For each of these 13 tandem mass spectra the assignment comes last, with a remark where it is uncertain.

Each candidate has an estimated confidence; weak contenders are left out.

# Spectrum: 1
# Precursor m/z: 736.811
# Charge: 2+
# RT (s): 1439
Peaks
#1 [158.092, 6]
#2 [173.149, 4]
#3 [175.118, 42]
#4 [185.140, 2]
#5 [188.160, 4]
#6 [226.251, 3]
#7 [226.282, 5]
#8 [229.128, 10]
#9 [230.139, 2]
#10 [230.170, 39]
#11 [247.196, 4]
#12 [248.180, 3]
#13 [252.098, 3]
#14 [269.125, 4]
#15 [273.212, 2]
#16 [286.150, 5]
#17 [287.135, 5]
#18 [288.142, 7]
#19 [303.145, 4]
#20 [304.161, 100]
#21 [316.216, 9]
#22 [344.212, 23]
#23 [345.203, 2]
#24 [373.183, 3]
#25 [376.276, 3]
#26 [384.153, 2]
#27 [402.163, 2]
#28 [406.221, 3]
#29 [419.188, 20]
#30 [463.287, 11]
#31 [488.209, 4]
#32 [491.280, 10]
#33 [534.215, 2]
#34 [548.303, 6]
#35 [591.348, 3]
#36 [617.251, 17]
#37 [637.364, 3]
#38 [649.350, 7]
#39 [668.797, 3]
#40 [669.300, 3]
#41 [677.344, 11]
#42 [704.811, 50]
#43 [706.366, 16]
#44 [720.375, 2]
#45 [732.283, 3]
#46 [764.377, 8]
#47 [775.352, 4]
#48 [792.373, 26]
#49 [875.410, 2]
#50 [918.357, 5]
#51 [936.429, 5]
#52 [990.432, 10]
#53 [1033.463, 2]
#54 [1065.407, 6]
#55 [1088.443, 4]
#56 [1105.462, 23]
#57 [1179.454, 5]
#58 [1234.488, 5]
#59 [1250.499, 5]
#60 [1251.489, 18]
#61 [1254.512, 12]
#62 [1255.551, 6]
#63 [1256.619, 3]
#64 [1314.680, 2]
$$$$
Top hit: (tmt)-NFGEDM(ox)DDER
Confidence: 99%
Alternative assignments: n/a
Backbone bonds with an ion: 9 of 9 | Neutral mass: 1471.607 Da
Peak annotations: 158.092 = y1-NH3, 175.118 = y1, 230.170 = intact tag, 286.150 = y2-H2O, 287.135 = y2-NH3, 304.161 = y2, 316.216 = a1, 344.212 = b1, 402.163 = y3-NH3, 419.188 = y3, 463.287 = a2, 491.280 = b2, 534.215 = y4, 548.303 = b3, 617.251 = y5-CH4SO, 649.350 = a4, 677.344 = b4, 704.811 = p-CH4SO++, 764.377 = a5, 792.373 = b5, 875.410 = b6-CH4SO, 990.432 = b7-CH4SO, 1065.407 = y9-CH4SO, 1105.462 = b8-CH4SO

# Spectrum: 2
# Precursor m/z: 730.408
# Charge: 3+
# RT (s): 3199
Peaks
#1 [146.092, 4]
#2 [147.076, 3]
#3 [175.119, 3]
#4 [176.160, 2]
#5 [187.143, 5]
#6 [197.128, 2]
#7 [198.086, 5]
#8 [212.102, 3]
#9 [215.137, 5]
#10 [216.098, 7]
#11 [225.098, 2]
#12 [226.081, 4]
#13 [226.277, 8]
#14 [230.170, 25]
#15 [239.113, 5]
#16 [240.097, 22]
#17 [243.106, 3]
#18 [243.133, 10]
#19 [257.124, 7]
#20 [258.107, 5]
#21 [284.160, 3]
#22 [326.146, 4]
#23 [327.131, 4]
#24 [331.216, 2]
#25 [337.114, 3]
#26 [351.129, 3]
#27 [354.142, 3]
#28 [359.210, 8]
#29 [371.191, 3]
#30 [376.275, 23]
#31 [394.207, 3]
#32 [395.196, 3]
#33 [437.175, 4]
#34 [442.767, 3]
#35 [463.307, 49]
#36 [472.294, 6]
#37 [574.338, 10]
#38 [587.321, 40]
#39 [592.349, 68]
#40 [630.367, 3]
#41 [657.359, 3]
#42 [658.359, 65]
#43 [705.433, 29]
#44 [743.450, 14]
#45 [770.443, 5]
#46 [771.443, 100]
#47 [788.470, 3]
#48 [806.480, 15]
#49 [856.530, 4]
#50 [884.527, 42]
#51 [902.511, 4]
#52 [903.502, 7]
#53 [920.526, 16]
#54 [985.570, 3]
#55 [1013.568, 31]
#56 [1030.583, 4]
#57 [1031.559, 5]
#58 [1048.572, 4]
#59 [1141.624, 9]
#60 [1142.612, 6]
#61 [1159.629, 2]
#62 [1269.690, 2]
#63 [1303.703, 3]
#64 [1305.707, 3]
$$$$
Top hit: (tmt)-ELDALLEQQNTIESK(tmt)
Confidence: 99%
Alternative assignments: n/a
Backbone bonds with an ion: 14 of 14 | Protein: Conserved oligomeric Golgi complex subunit 4 (COG4, Q9H9E3) | Neutral mass: 2188.202 Da
Peak annotations: 187.143 = int. TI-CO, 197.128 = int. TI-H2O, 198.086 = int. NT-H2O, 215.137 = int. TI, 216.098 = int. NT, 230.170 = intact tag, 240.097 = int. EQ-H2O, 243.106 = int. QN, 243.133 = int. LE, 257.124 = int. QQ, 258.107 = int. EQ, 331.216 = a1, 359.210 = b1, 371.191 = int. LEQ, 376.275 = y1, 463.307 = y2, 472.294 = b2, 574.338 = y3-H2O, 587.321 = b3, 592.349 = y3, 630.367 = a4, 658.359 = b4, 705.433 = y4, 743.450 = a5, 771.443 = b5, 788.470 = y5-H2O, 806.480 = y5, 856.530 = a6, 884.527 = b6, 902.511 = y6-H2O, 903.502 = y6-NH3, 920.526 = y6, 985.570 = a7, 1013.568 = b7, 1031.559 = y7-NH3, 1048.572 = y7, 1141.624 = b8, 1269.690 = b9

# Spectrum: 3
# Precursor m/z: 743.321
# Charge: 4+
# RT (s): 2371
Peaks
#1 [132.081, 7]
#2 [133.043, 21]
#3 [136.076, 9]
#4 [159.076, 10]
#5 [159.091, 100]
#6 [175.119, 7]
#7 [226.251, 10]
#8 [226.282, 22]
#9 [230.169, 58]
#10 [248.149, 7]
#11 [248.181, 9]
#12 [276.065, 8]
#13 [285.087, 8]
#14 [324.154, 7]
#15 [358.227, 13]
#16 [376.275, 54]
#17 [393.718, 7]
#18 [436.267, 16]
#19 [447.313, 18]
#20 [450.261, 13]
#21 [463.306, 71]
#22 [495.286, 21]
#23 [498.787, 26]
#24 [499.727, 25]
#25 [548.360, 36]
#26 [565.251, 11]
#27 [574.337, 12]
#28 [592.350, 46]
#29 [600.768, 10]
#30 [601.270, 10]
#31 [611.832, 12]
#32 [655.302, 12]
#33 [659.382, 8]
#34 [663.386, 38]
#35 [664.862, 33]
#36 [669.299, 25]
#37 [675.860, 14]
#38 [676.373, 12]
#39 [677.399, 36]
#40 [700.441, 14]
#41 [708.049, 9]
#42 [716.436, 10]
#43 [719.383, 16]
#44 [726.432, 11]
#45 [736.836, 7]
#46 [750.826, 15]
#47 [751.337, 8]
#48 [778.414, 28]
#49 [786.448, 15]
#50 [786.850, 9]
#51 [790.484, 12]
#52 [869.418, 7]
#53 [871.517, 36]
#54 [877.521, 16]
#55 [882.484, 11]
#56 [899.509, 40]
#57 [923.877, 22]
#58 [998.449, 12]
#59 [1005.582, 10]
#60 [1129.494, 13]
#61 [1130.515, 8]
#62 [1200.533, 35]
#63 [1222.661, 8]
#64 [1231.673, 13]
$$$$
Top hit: (tmt)-QHMENEMAHYAC(cam)DC(cam)WDAESK(tmt)
Confidence: 99%
Alternative assignments: n/a
Backbone bonds with an ion: 14 of 19 | Protein: Glycine--tRNA ligase (GARS1, P41250) | Neutral mass: 2969.255 Da
Peak annotations: 133.043 = imm(C(cam)), 136.076 = imm(Y), 159.091 = imm(W), 230.169 = intact tag, 248.149 = b2++, 276.065 = int. C(cam)D, 358.227 = b1, 376.275 = y1, 463.306 = y2, 495.286 = b2, 499.727 = b6++, 565.251 = b7++, 574.337 = y3-H2O, 592.350 = y3, 600.768 = b8++, 601.270 = b8++ 13C, 663.386 = y4, 669.299 = b9++, 750.826 = b10++, 778.414 = y5, 869.418 = b5, 923.877 = b13++, 998.449 = b6, 1129.494 = b7, 1200.533 = b8

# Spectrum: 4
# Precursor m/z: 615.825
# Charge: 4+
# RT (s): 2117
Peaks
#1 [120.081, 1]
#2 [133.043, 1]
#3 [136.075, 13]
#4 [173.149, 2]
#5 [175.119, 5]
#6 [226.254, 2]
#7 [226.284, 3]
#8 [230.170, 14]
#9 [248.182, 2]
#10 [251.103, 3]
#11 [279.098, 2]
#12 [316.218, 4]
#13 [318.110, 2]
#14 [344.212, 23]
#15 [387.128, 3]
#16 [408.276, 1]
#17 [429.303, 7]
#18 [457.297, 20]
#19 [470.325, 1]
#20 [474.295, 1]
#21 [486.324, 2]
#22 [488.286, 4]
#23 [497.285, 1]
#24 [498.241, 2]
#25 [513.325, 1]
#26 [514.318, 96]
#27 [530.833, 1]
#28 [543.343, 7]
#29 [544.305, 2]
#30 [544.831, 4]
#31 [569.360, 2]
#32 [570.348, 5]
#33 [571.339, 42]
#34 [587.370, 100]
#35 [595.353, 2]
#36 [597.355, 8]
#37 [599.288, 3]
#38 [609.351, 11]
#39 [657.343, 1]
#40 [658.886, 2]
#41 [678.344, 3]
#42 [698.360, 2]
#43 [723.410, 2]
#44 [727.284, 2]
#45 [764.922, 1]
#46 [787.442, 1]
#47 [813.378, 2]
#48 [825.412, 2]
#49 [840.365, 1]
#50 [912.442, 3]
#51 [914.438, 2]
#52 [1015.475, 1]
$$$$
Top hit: (tmt)-K(tmt)VEC(cam)LEVETTDVTGHER
Confidence: 90%
Alternative assignments: n/a
Backbone bonds with an ion: 12 of 16 | Protein: Coiled-coil domain-containing protein R3HCC1L (R3HCC1L, Q7Z5L2) | Neutral mass: 2459.271 Da
Peak annotations: 133.043 = imm(C(cam)), 175.119 = y1, 230.170 = intact tag, 408.276 = b3++, 488.286 = b4++, 498.241 = y4, 544.831 = b5++, 599.288 = y5, 609.351 = b6++, 658.886 = b7++, 698.360 = y6, 723.410 = b8++, 764.922 = b9-H2O++, 813.378 = y7, 914.438 = y8, 1015.475 = y9

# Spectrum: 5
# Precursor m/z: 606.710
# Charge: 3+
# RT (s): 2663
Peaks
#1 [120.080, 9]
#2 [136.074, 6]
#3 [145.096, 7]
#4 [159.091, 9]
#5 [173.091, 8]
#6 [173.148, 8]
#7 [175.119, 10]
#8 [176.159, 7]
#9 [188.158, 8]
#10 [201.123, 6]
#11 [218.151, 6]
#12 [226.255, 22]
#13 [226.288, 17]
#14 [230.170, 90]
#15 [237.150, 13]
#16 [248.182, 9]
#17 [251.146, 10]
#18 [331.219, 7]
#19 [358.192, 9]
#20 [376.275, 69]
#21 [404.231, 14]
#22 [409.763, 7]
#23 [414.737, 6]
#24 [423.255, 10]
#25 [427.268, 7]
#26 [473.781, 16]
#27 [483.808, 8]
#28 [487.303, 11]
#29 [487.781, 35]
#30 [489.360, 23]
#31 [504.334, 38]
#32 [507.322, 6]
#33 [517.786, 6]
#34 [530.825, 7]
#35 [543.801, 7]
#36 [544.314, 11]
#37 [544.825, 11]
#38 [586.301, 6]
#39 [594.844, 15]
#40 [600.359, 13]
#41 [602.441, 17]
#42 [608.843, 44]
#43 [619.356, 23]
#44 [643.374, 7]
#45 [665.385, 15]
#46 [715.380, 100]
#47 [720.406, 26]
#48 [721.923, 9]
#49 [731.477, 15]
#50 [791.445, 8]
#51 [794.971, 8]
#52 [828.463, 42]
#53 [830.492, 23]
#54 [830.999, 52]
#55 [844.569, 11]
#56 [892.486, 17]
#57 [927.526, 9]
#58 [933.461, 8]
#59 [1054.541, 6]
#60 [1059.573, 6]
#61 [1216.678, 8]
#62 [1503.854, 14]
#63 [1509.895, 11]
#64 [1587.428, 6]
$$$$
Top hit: (tmt)-EK(tmt)EELELLK(tmt)
Confidence: 99%
Alternative assignments: n/a
Backbone bonds with an ion: 6 of 8 | Protein: Mitochondrial proton/calcium exchanger protein (LETM1, O95202) | Neutral mass: 1817.108 Da
Peak annotations: 230.170 = intact tag, 331.219 = a1, 376.275 = y1, 423.255 = b3++, 487.303 = y6++, 487.781 = b4++, 489.360 = y2, 544.314 = b5++, 602.441 = y3, 608.843 = b6++, 665.385 = b7++, 721.923 = b8++, 731.477 = y4, 844.569 = y5, 1216.678 = b6

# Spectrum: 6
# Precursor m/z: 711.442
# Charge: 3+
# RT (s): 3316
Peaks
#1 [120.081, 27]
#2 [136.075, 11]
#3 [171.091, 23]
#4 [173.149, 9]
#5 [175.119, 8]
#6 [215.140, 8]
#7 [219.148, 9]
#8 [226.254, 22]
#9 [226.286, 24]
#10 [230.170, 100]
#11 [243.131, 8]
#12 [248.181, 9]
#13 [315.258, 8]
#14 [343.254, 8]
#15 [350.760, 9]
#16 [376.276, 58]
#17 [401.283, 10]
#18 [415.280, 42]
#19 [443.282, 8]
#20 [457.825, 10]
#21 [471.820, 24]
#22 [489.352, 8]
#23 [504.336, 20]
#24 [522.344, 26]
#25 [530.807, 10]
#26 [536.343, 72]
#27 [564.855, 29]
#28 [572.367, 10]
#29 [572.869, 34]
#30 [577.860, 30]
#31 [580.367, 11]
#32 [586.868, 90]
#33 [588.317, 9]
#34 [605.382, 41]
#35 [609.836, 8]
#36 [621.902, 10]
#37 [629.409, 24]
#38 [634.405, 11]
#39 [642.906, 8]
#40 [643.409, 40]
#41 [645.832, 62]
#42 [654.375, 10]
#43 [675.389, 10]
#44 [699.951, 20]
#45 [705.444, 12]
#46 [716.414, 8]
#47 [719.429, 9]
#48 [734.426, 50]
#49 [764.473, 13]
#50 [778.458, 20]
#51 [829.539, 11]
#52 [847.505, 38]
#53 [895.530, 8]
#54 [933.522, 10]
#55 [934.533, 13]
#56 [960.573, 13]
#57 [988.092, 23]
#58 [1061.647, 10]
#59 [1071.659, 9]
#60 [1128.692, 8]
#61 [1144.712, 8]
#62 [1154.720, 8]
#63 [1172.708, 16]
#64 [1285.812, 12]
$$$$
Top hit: (tmt)-IK(tmt)ELETILETQK(tmt)
Confidence: 99%
Alternative assignments: n/a
Backbone bonds with an ion: 11 of 11 | Protein: Kinesin-like protein KIF20B (KIF20B, Q96Q89) | Neutral mass: 2131.304 Da
Peak annotations: 215.140 = int. TI, 230.170 = intact tag, 243.131 = int. EL, 315.258 = a1, 343.254 = b1, 350.760 = b2++, 376.276 = y1, 415.280 = b3++, 471.820 = b4++, 504.336 = y2, 536.343 = b5++, 577.860 = b6-H2O++, 586.868 = b6++, 605.382 = y3, 634.405 = b7-H2O++, 643.409 = b7++, 699.951 = b8++, 705.444 = p-H2O+++, 716.414 = y4-H2O, 734.426 = y4, 764.473 = b9++, 847.505 = y5, 895.530 = y11++, 1061.647 = y7, 1154.720 = b6-H2O, 1285.812 = b7

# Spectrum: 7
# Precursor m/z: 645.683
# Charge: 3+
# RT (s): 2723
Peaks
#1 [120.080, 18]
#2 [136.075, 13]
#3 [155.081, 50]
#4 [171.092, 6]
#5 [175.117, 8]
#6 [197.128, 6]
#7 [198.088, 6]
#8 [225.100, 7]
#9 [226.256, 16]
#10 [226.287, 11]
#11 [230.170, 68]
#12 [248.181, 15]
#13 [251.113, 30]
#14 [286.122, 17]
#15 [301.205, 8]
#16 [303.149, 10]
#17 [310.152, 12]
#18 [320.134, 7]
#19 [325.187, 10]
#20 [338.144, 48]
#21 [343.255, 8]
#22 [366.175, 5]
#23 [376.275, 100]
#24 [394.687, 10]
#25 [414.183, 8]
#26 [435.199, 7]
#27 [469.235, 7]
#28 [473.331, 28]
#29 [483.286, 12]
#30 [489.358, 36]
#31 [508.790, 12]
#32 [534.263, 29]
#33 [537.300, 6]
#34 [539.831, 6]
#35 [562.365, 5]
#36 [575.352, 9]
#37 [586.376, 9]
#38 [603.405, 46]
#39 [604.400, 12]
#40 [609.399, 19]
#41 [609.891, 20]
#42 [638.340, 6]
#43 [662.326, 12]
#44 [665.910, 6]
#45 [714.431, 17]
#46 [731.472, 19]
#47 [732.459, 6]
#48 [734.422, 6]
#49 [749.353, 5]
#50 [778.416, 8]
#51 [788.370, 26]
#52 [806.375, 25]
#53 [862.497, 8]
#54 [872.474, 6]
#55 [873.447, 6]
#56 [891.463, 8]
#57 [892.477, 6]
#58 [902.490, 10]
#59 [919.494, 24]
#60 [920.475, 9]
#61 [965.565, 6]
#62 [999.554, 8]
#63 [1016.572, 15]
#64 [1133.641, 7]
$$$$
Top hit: (ac)-AHSPVQSGLPGMQNLK(tmt)
Confidence: 99%
Alternative assignments: n/a
Backbone bonds with an ion: 12 of 15 | Protein: Isoform A of Serine/threonine-protein kinase 24 (STK24, Q9Y6E0-2) | Neutral mass: 1934.027 Da
Peak annotations: 155.081 = int. PG, 197.128 = int. PV, 230.170 = intact tag, 251.113 = b2, 286.122 = int. PGM, 310.152 = a3, 320.134 = b3-H2O, 325.187 = int. PVQ, 338.144 = b3, 366.175 = b7-H2O++, 376.275 = y1, 394.687 = b8-H2O++, 435.199 = b4, 489.358 = y2, 508.790 = y7++, 534.263 = b5, 586.376 = y3-NH3, 603.405 = y3, 662.326 = b6, 714.431 = y4-NH3, 749.353 = b7, 788.370 = b8-H2O, 806.375 = b8, 862.497 = y5, 902.490 = y6-NH3, 999.554 = y7-NH3, 1016.572 = y7

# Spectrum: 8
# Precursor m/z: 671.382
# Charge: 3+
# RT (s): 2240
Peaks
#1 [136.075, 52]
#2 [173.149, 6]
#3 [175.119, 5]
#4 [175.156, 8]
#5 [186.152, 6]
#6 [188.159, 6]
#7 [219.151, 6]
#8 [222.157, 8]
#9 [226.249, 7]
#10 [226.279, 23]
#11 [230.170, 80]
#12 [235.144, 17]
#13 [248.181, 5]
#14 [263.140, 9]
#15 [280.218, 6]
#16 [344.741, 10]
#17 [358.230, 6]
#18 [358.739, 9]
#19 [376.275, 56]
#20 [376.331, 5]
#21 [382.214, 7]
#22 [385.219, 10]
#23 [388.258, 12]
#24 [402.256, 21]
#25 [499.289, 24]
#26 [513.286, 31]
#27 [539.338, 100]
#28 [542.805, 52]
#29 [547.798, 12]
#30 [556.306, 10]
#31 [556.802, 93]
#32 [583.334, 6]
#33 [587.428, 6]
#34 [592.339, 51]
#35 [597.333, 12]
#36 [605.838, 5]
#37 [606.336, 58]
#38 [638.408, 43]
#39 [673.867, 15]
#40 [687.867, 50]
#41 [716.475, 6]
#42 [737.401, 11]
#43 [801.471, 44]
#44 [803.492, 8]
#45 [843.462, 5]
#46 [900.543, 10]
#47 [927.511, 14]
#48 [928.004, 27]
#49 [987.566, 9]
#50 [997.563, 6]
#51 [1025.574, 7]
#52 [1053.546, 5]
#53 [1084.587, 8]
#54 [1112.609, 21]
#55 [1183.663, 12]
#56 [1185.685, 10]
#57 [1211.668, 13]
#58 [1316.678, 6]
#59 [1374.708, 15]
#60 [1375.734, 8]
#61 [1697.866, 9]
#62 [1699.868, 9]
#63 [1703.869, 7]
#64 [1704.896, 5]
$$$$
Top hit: not identified
Neutral mass: 2011.124 Da

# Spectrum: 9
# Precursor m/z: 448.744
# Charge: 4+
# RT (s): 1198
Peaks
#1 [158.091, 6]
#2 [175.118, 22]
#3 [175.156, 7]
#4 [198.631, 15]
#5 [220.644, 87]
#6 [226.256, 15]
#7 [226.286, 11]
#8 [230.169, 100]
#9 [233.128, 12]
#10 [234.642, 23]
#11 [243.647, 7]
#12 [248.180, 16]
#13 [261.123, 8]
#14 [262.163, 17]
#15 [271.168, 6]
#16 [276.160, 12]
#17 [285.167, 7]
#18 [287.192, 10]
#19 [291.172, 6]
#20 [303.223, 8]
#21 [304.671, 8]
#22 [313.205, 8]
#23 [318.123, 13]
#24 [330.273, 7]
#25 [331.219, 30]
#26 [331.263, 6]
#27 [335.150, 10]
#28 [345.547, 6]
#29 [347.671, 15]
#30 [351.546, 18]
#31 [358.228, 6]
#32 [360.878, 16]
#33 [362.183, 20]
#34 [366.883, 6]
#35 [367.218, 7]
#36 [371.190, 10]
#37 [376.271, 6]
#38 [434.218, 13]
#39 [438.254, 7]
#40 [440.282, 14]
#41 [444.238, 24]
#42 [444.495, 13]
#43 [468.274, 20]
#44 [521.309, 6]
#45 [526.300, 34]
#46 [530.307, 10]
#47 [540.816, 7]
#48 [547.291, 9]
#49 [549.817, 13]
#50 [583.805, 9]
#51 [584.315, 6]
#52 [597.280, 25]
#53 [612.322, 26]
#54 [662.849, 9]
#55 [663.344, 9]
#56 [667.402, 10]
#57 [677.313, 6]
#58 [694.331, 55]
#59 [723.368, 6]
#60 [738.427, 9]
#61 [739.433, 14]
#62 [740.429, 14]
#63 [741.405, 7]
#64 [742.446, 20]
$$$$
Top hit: (tmt)-THTGDK(tmt)PYVC(cam)R
Confidence: 99%
Alternative assignments: n/a
Backbone bonds with an ion: 10 of 10 | Protein: Zinc finger and BTB domain-containing protein 40 (ZBTB40, Q9NUA8) | Neutral mass: 1790.947 Da
Peak annotations: 158.091 = y1-NH3, 175.118 = y1, 230.169 = intact tag, 233.128 = int. PY-CO, 234.642 = b2++, 261.123 = int. PY, 276.160 = b3-H2O++, 285.167 = b3++, 303.223 = a1, 304.671 = b4-H2O++, 318.123 = y2-NH3, 331.219 = b1, 335.150 = y2, 347.671 = y5++, 362.183 = b5-H2O++, 366.883 = b6+++, 367.218 = b6+++ 13C, 371.190 = b5++, 434.218 = y3, 440.282 = a2, 444.238 = p-H2O++++, 444.495 = p-NH3++++, 468.274 = b2, 526.300 = y6++, 540.816 = b6-H2O++, 549.817 = b6++, 583.805 = y7++, 597.280 = y4, 612.322 = y8++, 662.849 = y9++, 677.313 = y5-NH3, 694.331 = y5, 723.368 = b5-H2O

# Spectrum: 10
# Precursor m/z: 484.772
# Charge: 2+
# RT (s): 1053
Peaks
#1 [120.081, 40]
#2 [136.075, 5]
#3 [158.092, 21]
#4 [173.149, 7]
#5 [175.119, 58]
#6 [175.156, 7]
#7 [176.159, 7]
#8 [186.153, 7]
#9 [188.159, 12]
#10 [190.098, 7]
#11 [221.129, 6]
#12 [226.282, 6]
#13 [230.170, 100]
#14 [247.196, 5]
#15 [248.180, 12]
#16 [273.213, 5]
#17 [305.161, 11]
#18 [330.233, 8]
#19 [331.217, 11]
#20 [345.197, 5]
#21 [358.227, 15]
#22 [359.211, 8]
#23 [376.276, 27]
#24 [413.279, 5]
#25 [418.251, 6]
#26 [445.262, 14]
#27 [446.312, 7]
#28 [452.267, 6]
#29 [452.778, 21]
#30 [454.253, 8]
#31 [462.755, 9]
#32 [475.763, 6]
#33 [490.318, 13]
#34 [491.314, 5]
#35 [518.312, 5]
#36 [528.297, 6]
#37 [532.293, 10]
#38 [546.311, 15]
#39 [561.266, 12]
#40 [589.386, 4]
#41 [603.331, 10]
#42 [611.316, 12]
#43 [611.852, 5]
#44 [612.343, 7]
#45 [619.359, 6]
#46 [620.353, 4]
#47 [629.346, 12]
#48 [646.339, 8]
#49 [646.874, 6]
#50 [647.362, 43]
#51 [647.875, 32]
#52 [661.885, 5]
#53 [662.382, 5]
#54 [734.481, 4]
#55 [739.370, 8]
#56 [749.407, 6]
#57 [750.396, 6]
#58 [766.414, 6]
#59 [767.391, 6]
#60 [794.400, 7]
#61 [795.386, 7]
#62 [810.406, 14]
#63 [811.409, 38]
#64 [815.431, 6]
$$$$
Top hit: (tmt)-GASSYVR
Confidence: 35%
Alternative assignments: n/a
Neutral mass: 967.529 Da
Peak annotations: 136.075 = imm(Y), 158.092 = y1-NH3, 175.119 = y1, 230.170 = intact tag, 330.233 = a2, 358.227 = b2, 445.262 = b3, 475.763 = p-H2O++, 532.293 = b4, 611.316 = y5

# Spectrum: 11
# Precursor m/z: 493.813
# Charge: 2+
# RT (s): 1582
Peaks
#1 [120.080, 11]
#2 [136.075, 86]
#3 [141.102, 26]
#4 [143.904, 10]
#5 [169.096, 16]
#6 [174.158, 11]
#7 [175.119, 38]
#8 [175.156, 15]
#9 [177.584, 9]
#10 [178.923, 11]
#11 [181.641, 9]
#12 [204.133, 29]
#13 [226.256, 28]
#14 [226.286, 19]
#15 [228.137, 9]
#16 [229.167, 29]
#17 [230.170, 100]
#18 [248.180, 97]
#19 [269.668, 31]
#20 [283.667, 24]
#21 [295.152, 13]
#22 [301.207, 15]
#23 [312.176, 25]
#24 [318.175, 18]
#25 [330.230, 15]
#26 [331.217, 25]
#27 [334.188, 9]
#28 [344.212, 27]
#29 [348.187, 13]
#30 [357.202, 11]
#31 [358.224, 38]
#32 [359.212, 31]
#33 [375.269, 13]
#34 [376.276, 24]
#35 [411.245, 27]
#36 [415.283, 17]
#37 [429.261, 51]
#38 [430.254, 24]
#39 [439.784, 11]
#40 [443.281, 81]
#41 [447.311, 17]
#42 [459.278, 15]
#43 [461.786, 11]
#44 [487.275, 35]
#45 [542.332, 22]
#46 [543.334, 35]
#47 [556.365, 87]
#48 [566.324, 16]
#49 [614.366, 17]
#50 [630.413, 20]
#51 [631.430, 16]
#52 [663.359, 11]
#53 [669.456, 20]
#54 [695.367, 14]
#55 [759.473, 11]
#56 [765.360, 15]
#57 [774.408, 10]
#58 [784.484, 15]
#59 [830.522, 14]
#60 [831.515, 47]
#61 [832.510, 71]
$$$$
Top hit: no confident match
Neutral mass: 985.611 Da

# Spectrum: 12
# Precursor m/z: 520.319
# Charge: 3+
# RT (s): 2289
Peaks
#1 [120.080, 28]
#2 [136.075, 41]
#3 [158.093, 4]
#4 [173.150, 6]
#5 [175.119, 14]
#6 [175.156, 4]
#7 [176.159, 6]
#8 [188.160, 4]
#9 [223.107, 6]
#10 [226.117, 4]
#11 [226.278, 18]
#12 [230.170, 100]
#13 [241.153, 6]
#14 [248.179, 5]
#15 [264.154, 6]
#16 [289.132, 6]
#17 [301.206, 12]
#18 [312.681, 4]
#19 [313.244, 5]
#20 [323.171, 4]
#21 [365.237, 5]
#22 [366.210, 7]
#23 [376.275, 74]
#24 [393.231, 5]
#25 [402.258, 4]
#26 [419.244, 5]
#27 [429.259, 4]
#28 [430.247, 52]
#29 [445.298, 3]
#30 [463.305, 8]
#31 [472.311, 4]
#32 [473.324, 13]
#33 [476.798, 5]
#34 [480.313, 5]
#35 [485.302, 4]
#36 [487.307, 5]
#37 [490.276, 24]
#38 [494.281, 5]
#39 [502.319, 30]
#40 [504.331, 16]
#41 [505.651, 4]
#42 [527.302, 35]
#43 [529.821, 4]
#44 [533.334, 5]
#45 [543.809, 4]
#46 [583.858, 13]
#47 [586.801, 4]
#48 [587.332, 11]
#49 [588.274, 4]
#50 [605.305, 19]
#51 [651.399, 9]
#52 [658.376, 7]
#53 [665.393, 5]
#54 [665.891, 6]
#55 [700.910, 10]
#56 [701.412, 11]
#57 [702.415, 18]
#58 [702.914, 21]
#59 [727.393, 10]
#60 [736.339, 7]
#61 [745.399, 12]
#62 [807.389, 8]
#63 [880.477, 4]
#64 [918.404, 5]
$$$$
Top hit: unknown
Neutral mass: 1557.935 Da

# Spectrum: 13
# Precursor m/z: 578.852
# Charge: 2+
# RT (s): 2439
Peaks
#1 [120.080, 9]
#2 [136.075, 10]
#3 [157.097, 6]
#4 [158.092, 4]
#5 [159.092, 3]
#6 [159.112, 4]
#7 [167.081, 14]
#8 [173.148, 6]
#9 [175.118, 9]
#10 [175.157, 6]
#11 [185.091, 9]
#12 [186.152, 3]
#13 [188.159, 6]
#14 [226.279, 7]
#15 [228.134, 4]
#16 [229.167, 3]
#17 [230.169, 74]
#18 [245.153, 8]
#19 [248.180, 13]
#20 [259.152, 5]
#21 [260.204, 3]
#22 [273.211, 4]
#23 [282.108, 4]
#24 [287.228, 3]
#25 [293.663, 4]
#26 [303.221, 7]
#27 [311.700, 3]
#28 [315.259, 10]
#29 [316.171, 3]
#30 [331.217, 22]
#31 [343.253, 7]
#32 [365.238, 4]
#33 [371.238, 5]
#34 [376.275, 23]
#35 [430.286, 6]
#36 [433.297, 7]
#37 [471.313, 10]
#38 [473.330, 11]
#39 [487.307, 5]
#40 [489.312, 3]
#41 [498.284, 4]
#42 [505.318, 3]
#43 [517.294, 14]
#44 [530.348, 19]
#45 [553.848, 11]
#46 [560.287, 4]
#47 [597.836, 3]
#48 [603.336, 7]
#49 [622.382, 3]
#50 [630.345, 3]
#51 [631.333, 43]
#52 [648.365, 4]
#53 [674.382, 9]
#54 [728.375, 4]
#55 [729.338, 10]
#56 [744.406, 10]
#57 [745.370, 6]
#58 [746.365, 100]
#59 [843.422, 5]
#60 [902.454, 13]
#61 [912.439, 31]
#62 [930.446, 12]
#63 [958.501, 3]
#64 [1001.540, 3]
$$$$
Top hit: no reliable match
Neutral mass: 1155.689 Da

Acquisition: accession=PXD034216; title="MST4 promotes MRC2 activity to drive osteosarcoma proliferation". Source species: Homo sapiens. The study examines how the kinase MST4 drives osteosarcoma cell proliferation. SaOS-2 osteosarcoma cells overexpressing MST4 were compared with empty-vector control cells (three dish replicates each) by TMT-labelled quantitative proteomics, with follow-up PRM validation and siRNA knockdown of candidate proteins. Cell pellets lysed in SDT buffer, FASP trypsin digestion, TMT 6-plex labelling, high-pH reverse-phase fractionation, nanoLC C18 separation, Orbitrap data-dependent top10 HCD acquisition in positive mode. The sample: strain: SaOS-2; material: osteosarcoma cells; tmt mix: MST4 overexpression and empty vector control, three replicates each. The protease used was trypsin. Spectra were acquired by HCD fragmentation; the instrument was Orbitrap Fusion.